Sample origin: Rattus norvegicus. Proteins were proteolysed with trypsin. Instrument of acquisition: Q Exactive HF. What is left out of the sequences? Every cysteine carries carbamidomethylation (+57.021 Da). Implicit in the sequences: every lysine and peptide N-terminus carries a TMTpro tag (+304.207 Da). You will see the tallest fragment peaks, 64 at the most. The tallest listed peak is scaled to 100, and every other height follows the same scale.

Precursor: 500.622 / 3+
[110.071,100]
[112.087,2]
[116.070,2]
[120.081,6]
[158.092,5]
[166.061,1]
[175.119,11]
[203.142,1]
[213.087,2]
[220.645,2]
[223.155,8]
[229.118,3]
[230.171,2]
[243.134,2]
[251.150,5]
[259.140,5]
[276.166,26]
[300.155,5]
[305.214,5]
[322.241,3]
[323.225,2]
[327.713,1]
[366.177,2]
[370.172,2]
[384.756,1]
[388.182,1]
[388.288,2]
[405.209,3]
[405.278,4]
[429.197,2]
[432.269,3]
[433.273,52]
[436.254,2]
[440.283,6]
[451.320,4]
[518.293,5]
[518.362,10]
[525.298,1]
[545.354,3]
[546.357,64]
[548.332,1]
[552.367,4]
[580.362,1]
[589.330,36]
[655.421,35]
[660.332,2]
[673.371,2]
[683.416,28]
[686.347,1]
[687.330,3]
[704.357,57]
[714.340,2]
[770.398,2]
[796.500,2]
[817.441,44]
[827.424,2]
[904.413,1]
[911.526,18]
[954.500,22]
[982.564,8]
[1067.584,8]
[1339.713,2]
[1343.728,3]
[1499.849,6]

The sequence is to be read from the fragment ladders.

Precursor m/z 500.622 at 3+ works out to 1498.844 Da neutral mass.

Start at 19.018 (water plus a proton) and follow the y series from the C-terminus:
y1 175.119: +156.101 = R
y2 276.166: +101.047 = T
y3 405.209: +129.043 = E
y4 518.293: +113.084 = L/I
y5 589.330: +71.037 = A
y6 704.357: +115.027 = D
y7 817.441: +113.084 = L/I
y8 954.500: +137.059 = H
y9 1067.584: +113.084 = L/I
Going from the last y ion to the whole peptide (MH+): 432.27 = Q with the terminal +304.21

b-ion series, N-terminus onward, starting at 1.007 (a proton):
b1 433.273: +432.266 = Q with the terminal +304.21
b2 546.357: +113.084 = L/I
b3 683.416: +137.059 = H
b4 796.500: +113.084 = L/I
b5 911.526: +115.026 = D
b6 982.564: +71.038 = A

Peptide match QLHIDALETR; calc. mass 1498.843 Da. The steps do not tell L from I, so the letters chosen there are not shown by the ladders.

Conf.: 0.99
What each peak is: {"175.119": "y1+", "276.166": "y2+", "405.209": "y3+", "518.293": "y4+", "589.330": "y5+", "704.357": "y6+", "817.441": "y7+", "954.500": "y8+", "1067.584": "y9+", "433.273": "b1+", "546.357": "b2+", "683.416": "b3+", "796.500": "b4+", "911.526": "b5+", "982.564": "b6+", "548.332": "b7++", "158.092": "y1-NH3+", "259.140": "y2-NH3+", "388.182": "y3-NH3+", "686.347": "y6-H2O+", "687.330": "y6-NH3+", "405.278": "a1+", "518.362": "a2+", "655.421": "a3+", "1499.849": "p+", "223.155": "int LH-CO", "229.118": "int ID", "243.134": "int LE", "251.150": "int LH", "300.155": "int IDA", "366.177": "int HID", "429.197": "int DALE", "110.071": "imm(H)", "112.087": "imm(R-NH3)", "305.214": "cleaved tag"}